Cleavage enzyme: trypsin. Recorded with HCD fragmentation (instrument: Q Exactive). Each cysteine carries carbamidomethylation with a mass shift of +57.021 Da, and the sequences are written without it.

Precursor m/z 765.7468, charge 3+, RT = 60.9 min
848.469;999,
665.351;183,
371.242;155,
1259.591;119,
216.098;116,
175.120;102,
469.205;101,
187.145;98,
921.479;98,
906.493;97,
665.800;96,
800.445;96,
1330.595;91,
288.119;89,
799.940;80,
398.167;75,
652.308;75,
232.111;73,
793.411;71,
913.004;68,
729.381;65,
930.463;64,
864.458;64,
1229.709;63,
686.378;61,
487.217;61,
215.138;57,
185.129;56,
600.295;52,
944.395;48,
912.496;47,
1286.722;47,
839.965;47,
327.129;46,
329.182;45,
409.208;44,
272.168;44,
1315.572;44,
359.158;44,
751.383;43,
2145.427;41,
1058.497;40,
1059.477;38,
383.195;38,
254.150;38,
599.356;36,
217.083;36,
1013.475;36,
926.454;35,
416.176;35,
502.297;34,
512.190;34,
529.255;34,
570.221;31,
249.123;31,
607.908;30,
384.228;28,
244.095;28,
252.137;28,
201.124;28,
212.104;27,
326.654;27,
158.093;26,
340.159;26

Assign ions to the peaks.
175.120 y1 +R; 665.351 y5; 793.411 y6 +Q; 906.493 y7 +L; 1229.709 y10 +PLL; 1286.722 y11 +G; 799.940 y15 2+; 848.469 y16 2+ +P; 912.496 y18 2+ +GA; 185.129 b2 +AI; 529.255 b6; 600.295 b7 +A; 158.093 y1-NH3; 839.965 y16-NH3 2+; 254.150 b3-H2O; 383.195 b4-H2O; 201.124 internal-IS; 216.098 internal-GSA; 217.083 internal-SE; 252.137 internal-PPG; 288.119 internal-SEA; 800.445 y15 2+ isotope; 913.004 y18 2+ isotope

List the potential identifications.
AISEAGAPPGSAGPLLLQPQQHR - near certain

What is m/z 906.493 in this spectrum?
m/z 906.493 is identified as y7, representing the last 7 residues (LQPQQHR), charge 1+.